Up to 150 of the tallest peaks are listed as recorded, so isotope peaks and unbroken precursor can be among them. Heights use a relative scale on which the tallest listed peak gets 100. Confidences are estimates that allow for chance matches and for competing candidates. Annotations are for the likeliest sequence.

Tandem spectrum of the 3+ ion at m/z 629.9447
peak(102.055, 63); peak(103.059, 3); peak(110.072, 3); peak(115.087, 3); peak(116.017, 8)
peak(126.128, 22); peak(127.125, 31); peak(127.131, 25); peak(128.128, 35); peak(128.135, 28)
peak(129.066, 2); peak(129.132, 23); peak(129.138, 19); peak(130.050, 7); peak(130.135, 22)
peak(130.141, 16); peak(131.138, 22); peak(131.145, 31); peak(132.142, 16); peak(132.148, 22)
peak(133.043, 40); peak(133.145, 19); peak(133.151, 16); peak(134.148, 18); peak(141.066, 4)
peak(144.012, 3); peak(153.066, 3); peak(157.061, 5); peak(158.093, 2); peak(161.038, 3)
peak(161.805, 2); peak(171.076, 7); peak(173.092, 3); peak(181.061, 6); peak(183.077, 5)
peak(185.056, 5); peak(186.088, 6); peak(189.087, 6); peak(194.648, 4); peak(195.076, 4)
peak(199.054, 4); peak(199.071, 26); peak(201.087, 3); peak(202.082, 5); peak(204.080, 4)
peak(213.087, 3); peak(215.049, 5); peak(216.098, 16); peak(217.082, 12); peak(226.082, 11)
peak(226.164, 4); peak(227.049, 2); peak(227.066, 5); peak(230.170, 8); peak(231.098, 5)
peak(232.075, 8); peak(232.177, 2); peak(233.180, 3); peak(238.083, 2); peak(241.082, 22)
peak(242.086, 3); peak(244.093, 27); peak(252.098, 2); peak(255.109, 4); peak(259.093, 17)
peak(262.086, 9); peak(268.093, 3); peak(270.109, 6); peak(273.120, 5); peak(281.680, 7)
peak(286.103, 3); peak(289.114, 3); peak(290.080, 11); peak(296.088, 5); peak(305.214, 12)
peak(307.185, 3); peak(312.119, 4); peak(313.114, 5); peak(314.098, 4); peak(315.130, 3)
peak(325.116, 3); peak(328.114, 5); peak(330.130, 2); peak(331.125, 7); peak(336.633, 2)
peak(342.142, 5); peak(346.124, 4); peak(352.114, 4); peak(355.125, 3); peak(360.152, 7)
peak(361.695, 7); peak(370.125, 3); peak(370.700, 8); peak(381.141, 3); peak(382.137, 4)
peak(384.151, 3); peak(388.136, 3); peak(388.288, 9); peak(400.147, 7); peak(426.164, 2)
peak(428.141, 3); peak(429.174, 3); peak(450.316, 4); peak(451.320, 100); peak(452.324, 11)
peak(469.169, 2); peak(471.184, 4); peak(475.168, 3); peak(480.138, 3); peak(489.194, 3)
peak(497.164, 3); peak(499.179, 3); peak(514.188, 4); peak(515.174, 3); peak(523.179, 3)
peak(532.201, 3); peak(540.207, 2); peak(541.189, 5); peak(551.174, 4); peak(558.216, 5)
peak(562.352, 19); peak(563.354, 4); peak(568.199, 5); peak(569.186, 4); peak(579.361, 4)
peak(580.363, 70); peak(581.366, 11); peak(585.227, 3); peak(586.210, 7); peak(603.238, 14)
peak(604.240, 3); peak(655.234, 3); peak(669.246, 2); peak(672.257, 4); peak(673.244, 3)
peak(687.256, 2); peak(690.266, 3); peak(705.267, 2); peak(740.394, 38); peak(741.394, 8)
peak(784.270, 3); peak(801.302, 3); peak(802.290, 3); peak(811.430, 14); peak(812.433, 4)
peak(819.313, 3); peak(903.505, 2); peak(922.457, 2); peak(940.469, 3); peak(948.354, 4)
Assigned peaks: 451.32: y1 +K[TMTpro], 226.16: y1^2, 580.36: y2 +E, 740.39: y3 +C[Carbamidomethyl], 370.70: y3^2, 811.43: y4 +A, 940.47: y5 +E, 244.09: b2 +NE, 331.13: b3 +S, 532.20: b5 +SN, 603.24: b6 +A, 690.27: b7 +S, 819.31: b8 +E, 948.35: b9 +E, 562.35: y2-H2O, 281.68: y2-H2O^2, 361.70: y3-H2O^2, 922.46: y5-H2O, 226.08: b2-H2O, 227.07: b2-NH3, 313.11: b3-H2O, 314.10: b3-NH3, 400.15: b4-H2O, 514.19: b5-H2O, 515.17: b5-NH3, 585.23: b6-H2O, 586.21: b6-NH3, 672.26: b7-H2O, 673.24: b7-NH3, 801.30: b8-H2O, 802.29: b8-NH3, 216.10: a2, 158.09: int. NA-CO, 173.09: int. EA-CO, 183.08: int. EA-H2O, 186.09: int. NA, 189.09: int. ES-CO, 199.07: int. ES-H2O, 201.09: int. EA, 202.08: int. SN, 204.08: int. AC[Carbamidomethyl]-CO, 217.08: int. ES, 231.10: int. EE-CO, 232.08: int. AC[Carbamidomethyl], 241.08: int. EE-H2O, 255.11: int. SNA-H2O, 259.09: int. EE, 262.09: int. C[Carbamidomethyl]E-CO, 273.12: int. SNA, 289.11: int. SSN, 290.08: int. C[Carbamidomethyl]E, 312.12: int. EEA-H2O, 328.11: int. SEE-H2O, 330.13: int. EEA, 346.12: int. SEE, 360.15: int. SSNA, 370.13: int. EEE-H2O, 388.14: int. EEE, 475.17: int. SEEE, 102.06: Imm-E, 133.04: Imm-C(cam), 305.21: cleaved tag, 126.13: tag reporter, 127.13: tag reporter, 127.13: tag reporter, 128.13: tag reporter, 128.14: tag reporter, 129.13: tag reporter, 129.14: tag reporter, 130.14: tag reporter, 130.14: tag reporter, 131.14: tag reporter, 131.15: tag reporter, 132.14: tag reporter, 132.15: tag reporter, 133.15: tag reporter, 133.15: tag reporter, 134.15: tag reporter, 103.06: Imm-E 13C, 242.09: int. EE-H2O 13C, 452.32: y1 13C, 563.35: y2-H2O 13C, 581.37: y2 13C, 604.24: b6 13C, 741.39: y3 13C, 812.43: y4 13C
Suggested sequence: NESSNASEEEAC[Carbamidomethyl]EK[TMTpro], 99%
Modifications: carbamidomethylation on C12 and a TMTpro tag on K14
Molecular formula: C67[13C]7H119N19[15N]2O34S
Theoretical neutral mass: 1886.8125 Da
Precursor error: -0.1 ppm
Explained intensity: 82%
Cleavages seen: 11 of 13
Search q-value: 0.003
Source protein: Ran-binding protein 3 (RANBP3, Q9H6Z4)
Residues: 238-251
Organism: Homo sapiens
Stretches of unproven order: N1-E2, S4-N5

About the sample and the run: This sample is of Homo sapiens origin. Sample details: strain: PC3; fraction: 8. Proteins were subjected to digestion with trypsin. Acquired on Q Exactive with HCD.